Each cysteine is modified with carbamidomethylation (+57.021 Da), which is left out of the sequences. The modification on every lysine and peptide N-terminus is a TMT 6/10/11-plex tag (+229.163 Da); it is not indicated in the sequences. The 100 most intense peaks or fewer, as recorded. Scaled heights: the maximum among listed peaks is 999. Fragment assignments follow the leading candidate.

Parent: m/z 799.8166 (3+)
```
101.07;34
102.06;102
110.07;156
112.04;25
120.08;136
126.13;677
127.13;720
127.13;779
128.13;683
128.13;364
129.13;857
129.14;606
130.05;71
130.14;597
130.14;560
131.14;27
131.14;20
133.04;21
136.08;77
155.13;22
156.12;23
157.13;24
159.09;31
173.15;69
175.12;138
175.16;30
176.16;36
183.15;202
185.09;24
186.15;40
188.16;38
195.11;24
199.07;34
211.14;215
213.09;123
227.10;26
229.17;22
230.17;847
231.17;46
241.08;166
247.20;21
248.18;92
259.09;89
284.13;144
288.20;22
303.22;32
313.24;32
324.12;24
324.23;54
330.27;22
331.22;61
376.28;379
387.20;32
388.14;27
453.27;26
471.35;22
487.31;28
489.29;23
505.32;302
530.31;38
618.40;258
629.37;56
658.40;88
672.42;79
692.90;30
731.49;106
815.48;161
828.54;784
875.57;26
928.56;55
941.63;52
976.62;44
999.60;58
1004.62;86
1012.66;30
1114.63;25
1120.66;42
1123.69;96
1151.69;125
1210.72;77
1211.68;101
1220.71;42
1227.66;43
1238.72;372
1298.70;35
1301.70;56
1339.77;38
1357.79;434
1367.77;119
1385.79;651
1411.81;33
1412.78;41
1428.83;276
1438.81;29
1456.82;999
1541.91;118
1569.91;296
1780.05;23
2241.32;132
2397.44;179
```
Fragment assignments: 376.28 is y1 +K | 505.32 is y2 +E | 618.40 is y3 +I | 731.49 is y4 +L | 828.54 is y5 +P | 941.63 is y6 +I | 1012.66 is y7 +A | 331.22 is b1 +T | 489.29 is b3 +GT | 1004.62 is b6 +GKT | 1151.69 is b7 +F | 1238.72 is b8 +S | 1385.79 is b9 +F | 1456.82 is b10 +A | 1569.91 is b11 +I | 1780.05 is b13 +PL | 487.31 is y2-H2O | 1220.71 is b8-H2O | 1367.77 is b9-H2O | 1438.81 is b10-H2O | 303.22 is a1 | 976.62 is a6 | 1123.69 is a7 | 1210.72 is a8 | 1357.79 is a9 | 1428.83 is a10 | 1541.91 is a11 | 2397.44 is precursor | 183.15 is internal IP-CO | 211.14 is internal IP | 324.23 is internal IPL | 453.27 is internal PLIE | 102.06 is imm E | 120.08 is imm F | 230.17 is whole tag | 126.13 is reporter ion | 127.13 is reporter ion | 127.13 is reporter ion | 128.13 is reporter ion | 128.13 is reporter ion | 129.13 is reporter ion | 129.14 is reporter ion | 130.14 is reporter ion | 130.14 is reporter ion | 131.14 is reporter ion | 131.14 is reporter ion | 231.17 is whole tag iso1
Candidate: TGTGKTFSFAIPLIEK
Reliability: 0.99
Also possible: nothing close
PTMs: only the fixed ones; Molecular formula: C104[13C]12H188N21[15N]3O29; Calculated monoisotopic mass: 2396.4288 Da; Bonds covered: 12 of 15; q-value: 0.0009; Protein match: Nucleolar RNA helicase 2 (DDX21, Q9NR30); Residues: 232-247; Taxon: Homo sapiens; Residues the ladder does not order: G2-T3, G4-T6

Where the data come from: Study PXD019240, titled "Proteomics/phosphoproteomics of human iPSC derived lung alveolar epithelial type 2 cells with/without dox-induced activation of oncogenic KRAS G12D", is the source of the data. The analysed material came from Homo sapiens. Sample details: strain: iPSC line with NKX2-1 GFP and SFTPC tdTomato reporters; material: iPSC-derived alveolar epithelial type 2 cells; genotype: doxycycline-inducible KRAS G12D in AAVS1; extract: whole proteome; tmt mix: doxycycline vs vehicle. Proteins were proteolysed with trypsin. The spectra were recorded on Q Exactive HF-X. Multiply charged fragments may be listed at their singly charged m/z, since the data were charge-deconvoluted.